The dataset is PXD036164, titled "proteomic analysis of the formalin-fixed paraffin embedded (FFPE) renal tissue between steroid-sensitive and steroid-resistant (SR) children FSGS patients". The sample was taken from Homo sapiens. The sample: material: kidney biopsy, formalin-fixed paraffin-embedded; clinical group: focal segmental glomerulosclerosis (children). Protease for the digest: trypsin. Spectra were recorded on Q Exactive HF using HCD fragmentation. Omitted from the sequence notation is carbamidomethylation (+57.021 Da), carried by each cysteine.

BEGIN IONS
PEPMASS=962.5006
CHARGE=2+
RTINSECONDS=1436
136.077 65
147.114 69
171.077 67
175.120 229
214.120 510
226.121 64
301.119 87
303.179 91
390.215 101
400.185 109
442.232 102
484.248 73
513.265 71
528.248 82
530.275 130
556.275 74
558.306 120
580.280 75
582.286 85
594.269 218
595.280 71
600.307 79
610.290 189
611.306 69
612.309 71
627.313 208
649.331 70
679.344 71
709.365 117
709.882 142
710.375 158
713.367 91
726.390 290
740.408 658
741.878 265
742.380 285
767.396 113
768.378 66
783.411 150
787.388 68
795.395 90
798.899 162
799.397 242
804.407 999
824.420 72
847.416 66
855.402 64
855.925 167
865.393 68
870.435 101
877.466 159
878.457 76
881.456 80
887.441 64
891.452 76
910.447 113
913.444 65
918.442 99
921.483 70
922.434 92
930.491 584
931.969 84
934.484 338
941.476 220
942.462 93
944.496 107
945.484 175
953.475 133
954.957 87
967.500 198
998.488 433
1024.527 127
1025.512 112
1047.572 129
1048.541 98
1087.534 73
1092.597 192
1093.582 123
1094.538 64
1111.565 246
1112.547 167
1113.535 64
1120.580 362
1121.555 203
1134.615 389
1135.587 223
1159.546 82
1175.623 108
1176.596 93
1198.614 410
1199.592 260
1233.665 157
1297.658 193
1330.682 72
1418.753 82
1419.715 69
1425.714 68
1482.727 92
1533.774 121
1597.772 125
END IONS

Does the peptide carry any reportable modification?
Yes. Modification list: deamidation on N4 and oxidation on M16.

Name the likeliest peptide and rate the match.
VNIN[Deamidated]GGAVSLGHPIGM[Oxidation]SGAR (98%)

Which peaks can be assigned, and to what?
175.120 = y(1) +R; 303.179 = y(3) +GA; 390.215 = y(4) +S; 594.269 = y(6) +GM[Oxidation]; 804.407 = y(8) +PI; 941.476 = y(9) +H; 998.488 = y(10) +G; 1111.565 = y(11) +L; 1198.614 = y(12) +S; 1297.658 = y(13) +V; 649.331 = y(13)++; 1425.714 = y(15) +GA; 713.367 = y(15)++; 1482.727 = y(16) +G; 741.878 = y(16)++; 1597.772 = y(17) +N[Deamidated]; 799.397 = y(17)++; 855.925 = y(18)++ +I; 214.120 = b(2) +VN; 442.232 = b(4) +IN[Deamidated]; 556.275 = b(6) +GG; 627.313 = b(7) +A; 726.390 = b(8) +V; 1120.580 = b(12); 740.408 = y(8)-CH4SO; 787.388 = y(8)-NH3; 877.466 = y(9)-CH4SO; 934.484 = y(10)-CH4SO; 1047.572 = y(11)-CH4SO; 1094.538 = y(11)-NH3; 1418.753 = y(16)-CH4SO; 709.882 = y(16)-CH4SO++; 1533.774 = y(17)-CH4SO; 767.396 = y(17)-CH4SO++; 847.416 = y(18)-NH3++; 610.290 = b(7)-NH3; 709.365 = b(8)-NH3; 795.395 = b(9)-H2O; 600.307 = b(13)-H2O++; 930.491 = precursor-CH4SO++; 953.475 = precursor-H2O++; 400.185 = int NIN[Deamidated]G; 742.380 = y(16)++ 13C